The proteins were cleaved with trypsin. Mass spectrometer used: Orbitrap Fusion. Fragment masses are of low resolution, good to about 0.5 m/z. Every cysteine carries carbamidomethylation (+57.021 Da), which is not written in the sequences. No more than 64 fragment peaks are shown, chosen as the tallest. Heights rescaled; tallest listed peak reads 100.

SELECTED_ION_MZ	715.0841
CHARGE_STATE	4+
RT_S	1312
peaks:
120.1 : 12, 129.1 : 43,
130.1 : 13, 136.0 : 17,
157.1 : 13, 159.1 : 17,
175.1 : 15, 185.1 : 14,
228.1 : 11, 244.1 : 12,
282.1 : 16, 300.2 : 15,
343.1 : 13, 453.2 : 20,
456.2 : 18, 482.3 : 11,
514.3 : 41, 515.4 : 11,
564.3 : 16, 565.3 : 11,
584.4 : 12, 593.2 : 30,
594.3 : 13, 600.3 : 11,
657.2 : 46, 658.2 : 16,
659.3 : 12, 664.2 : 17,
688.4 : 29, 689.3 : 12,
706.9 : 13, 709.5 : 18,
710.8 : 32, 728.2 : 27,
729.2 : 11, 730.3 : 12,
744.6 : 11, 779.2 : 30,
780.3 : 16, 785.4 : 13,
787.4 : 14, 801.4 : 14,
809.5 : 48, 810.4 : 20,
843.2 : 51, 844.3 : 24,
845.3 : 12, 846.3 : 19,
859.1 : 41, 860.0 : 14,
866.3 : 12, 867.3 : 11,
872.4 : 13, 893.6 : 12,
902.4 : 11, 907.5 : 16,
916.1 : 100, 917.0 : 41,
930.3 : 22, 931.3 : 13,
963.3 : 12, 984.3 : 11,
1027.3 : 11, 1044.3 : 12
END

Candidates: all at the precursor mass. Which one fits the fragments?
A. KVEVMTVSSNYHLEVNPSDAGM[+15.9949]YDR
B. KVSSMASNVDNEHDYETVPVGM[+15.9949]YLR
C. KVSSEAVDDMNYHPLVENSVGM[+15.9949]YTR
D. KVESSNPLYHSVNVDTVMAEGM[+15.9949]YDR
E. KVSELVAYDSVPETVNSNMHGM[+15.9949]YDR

A fits best. Looking at matched b and y ions, we get 21 for A, 5 for B, 6 for C, 8 for D and 12 for E.

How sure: high, 99%
Fragment ions:
136.0 → immonium Y
157.1 → y1-H2O
175.1 → y1
228.1 → b2
453.2 → y3
456.2 → b4
514.3 → y9(2+)
600.3 → y4
657.2 → y5
658.2 → y5 M+1
688.4 → b6
689.3 → b6 M+1
728.2 → y6
729.2 → y6 M+1
787.4 → b7
809.5 → b14(2+)
843.2 → y7
844.3 → y7 M+1
859.1 → b15(2+)
916.1 → b16(2+)
930.3 → y8
931.3 → y8 M+1
1027.3 → y9